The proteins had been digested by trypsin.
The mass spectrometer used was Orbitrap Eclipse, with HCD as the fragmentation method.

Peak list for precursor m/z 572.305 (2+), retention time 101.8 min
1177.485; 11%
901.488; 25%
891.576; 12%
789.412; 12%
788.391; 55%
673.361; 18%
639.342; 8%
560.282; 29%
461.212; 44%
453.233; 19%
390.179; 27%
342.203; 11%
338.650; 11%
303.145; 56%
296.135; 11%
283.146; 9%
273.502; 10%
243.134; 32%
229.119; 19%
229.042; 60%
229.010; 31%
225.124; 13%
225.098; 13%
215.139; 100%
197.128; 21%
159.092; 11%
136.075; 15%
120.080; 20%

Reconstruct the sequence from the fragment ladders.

Precursor: m/z 572.305; charge: 2+; neutral mass: 1142.595 Da.

y ladder, starting at 19.018 for water plus a proton, read from the C-terminus:
y2 303.145: +284.127 = tentatively F + H, order unknown
y3 390.179: +87.034 = S
y4 461.212: +71.033 = A
y5 560.282: +99.070 = V
y6 673.361: +113.079 = L/I
y7 788.391: +115.030 = D
y8 901.488: +113.097 = L/I
Delta mass, final y ion to intact peptide (MH+): 242.11 = tentatively E + L/I, or N + Q, order unknown

Sequence with mass gaps: <gap 242.11>LDLVAS<gap 284.127>. Mass does not tell L from I, so L stands for either.

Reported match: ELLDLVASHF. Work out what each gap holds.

EL weighs 242.127, for the gap of 242.11.
HF weighs 284.127, for the gap of 284.127.
The peptide's calculated mass is 1142.597 Da.

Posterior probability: 99%
Peak assignments:
120.080  imm(F)
215.139  a2
225.098  int(SH)
225.124  b2-H2O
229.119  int(LD)
243.134  b2
296.135  int(ASH)
303.145  y2
342.203  int(LLD)
390.179  y3
453.233  b4-H2O
461.212  y4
560.282  y5
673.361  y6
788.391  y7
901.488  y8